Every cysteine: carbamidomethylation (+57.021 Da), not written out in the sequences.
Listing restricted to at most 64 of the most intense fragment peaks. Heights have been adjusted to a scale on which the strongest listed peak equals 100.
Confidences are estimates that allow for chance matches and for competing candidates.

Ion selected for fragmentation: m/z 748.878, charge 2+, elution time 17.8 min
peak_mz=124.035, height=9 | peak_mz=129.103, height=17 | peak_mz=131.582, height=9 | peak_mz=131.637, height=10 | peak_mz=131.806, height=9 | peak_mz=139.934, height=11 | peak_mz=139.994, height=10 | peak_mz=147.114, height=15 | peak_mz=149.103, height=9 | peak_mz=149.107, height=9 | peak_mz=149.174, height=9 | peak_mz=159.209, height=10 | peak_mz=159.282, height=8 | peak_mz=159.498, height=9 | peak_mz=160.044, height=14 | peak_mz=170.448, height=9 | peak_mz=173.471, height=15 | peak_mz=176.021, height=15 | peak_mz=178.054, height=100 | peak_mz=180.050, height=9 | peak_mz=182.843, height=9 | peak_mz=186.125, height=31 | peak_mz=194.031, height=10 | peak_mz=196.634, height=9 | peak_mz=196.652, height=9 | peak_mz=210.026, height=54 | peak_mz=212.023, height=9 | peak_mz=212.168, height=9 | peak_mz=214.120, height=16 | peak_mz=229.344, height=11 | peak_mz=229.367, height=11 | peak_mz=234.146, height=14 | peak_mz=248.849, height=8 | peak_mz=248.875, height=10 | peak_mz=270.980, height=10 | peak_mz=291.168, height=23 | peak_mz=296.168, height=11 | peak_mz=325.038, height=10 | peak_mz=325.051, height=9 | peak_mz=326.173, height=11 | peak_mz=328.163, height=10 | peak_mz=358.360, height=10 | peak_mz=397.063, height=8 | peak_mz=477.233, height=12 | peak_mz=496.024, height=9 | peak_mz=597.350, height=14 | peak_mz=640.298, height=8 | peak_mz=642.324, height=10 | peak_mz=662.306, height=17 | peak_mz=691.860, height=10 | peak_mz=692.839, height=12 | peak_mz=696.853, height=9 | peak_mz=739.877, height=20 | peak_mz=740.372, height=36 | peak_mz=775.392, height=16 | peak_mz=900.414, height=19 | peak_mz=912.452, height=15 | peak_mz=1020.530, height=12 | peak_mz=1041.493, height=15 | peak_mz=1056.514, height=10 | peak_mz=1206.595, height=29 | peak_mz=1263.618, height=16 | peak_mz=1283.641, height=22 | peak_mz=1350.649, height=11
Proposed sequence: NVNIRPYYGEGSK, 99%
Elemental formula: C66H101N19O21 | Monoisotopic mass: 1495.7419 Da | Intensity explained: 38% | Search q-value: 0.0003 | Organism: Kuenenia stuttgartiensis | Peptide ends: one end was not made by the enzyme
Peaks accounted for:
- y1, 147.114
- y2, 234.146
- y3, 291.168
- y5, 477.233
- y6, 640.298
- y8, 900.414
- y9, 1056.514
- y11, 1283.641
- y11++, 642.324
- y12++, 691.860
- b2, 214.120
- b3, 328.163
- b5, 597.350
- b8, 1020.530
- b10, 1206.595
- b11, 1263.618
- b12, 1350.649
- y1-H2O, 129.103
- a2, 186.125
- parent-H2O++, 739.877
- parent-NH3++, 740.372

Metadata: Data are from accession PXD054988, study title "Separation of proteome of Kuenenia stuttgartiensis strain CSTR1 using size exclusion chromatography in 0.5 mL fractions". Species of origin: Candidatus Kuenenia stuttgartensis. Conditions of this sample: run type: fraction series; strain: CSTR1; material: cell extract; extract: size exclusion fraction F17 (0.5 mL); fraction: F17. Proteins were subjected to digestion with trypsin. These are HCD spectra acquired on Orbitrap Fusion.